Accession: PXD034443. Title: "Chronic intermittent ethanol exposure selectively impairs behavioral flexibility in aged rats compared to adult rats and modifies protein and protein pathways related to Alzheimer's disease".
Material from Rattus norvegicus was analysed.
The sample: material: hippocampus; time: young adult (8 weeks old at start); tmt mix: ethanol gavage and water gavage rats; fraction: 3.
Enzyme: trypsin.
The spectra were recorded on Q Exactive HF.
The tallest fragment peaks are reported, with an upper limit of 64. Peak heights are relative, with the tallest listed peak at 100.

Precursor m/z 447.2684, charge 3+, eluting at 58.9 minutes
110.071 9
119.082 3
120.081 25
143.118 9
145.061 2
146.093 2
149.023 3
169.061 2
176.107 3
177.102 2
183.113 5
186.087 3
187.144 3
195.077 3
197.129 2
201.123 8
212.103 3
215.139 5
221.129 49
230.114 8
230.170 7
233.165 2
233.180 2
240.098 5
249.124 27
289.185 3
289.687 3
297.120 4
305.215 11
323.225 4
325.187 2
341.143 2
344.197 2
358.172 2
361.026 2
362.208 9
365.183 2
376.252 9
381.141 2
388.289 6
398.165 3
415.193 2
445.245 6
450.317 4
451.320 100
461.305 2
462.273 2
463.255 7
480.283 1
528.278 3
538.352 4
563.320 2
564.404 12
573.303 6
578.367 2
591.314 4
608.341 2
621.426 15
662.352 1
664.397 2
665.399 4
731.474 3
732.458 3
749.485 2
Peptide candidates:
1. TFITQQGIK[+304.2071]: 99%
Mods: a TMTpro tag on K9; Elemental formula: C55[13C]7H103N13[15N]2O17; Theoretical neutral mass: 1338.7832 Da; Error: +0.1 ppm; Explained intensity: 70%; Cleavages seen: 7 of 8; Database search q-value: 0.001; Species: Rattus norvegicus; Neutral mass: 1338.783 Da
Annotated peaks:
immonium F 120.081
internal QG 186.087
internal IT-CO 187.144
internal IT-H2O 197.129
internal TQ-H2O 212.103
internal IT 215.139
a2 221.129
internal TQ 230.114
b2 249.124
intact tag 305.215
b3-H2O 344.197
internal TQQ 358.172
b3 362.208
internal TQQG 415.193
b4-H2O 445.245
y1 451.320
b4 463.255
a5 563.320
y2 564.404
b5-H2O 573.303
b5 591.314
y3 621.426
y4-H2O 731.474
y4-NH3 732.458
y4 749.485